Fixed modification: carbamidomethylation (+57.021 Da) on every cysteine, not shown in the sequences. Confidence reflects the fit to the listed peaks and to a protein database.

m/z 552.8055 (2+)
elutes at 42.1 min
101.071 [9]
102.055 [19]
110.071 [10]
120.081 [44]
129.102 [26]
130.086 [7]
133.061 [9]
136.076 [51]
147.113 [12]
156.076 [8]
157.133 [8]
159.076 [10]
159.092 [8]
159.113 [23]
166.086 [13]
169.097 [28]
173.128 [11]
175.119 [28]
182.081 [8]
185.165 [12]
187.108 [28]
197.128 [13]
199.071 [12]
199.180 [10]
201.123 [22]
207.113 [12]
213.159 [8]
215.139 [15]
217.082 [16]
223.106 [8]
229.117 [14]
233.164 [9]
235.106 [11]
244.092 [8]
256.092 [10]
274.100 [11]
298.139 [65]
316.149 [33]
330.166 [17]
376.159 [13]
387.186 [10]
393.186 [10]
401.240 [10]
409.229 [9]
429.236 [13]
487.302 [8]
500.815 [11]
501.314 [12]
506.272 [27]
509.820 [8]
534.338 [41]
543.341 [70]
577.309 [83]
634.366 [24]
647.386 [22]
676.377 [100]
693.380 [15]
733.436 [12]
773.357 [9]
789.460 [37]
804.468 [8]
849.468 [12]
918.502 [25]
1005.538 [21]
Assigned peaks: 676.377 y5 | 577.309 y4 | 298.139 b3-H2O | 789.460 y6 | 316.149 b3 | 169.097 b2-H2O | 187.108 b2 | 175.119 y1 | 506.272 y3 | 918.502 y7 | 159.113 a2 | 1005.538 y8 | 102.055 E immonium | 330.166 internal-SEI | 217.082 internal-SE | 429.236 b4 | 376.159 y2-NH3 | 199.071 internal-SE-H2O | 185.165 internal-IV-CO | 393.186 y2 | 401.240 a4 | 213.159 internal-IV | 159.092 W immonium
Peptide: VSEIVALW(+31.99)R (probable, 90%)
Modified residues: dioxidation on W8
Precursor mass error: -1.0 ppm
Matched intensity: 50%
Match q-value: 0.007

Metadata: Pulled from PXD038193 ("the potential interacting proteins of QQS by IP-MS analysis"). This one is from Arabidopsis thaliana. Conditions of this sample: material: anthers; time: flower stage 12-15; genotype: QQS overexpression (35S:QQS-GFP); extract: anti-GFP immunoprecipitation. The proteins were cleaved with trypsin. Instrument: LTQ, HCD.